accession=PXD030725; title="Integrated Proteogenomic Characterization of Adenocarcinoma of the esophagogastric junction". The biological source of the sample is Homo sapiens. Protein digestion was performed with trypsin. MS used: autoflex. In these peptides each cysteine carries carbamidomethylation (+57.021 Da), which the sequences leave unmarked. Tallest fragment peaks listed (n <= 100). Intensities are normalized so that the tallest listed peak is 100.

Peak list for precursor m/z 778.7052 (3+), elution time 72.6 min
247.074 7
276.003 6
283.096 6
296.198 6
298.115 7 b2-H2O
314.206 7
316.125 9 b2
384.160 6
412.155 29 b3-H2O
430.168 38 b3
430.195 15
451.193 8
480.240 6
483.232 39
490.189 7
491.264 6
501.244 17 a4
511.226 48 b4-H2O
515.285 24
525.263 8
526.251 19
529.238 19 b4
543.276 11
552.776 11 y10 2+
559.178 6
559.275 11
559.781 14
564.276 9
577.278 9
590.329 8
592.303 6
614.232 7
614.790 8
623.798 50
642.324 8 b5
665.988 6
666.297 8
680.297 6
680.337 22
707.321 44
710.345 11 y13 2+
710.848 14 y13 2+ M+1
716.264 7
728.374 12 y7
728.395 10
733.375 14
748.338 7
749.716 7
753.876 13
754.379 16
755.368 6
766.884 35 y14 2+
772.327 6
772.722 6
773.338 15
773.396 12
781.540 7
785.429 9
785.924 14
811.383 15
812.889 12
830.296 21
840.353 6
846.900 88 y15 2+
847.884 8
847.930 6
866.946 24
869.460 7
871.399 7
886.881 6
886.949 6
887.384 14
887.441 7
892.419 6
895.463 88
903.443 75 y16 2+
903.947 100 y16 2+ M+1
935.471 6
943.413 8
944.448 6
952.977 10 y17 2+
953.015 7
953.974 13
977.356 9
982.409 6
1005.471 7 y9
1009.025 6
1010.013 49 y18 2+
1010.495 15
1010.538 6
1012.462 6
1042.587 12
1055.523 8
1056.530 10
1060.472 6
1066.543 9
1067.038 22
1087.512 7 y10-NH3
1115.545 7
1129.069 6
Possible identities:
#1 EWNVICITDVVYNHTAANSK (prob. 90%)
Precursor error: -7.4 ppm
Matched intensity: 39%
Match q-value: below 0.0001
Protein: Glycogen debranching enzyme (AGL, P35573)
Species: Homo sapiens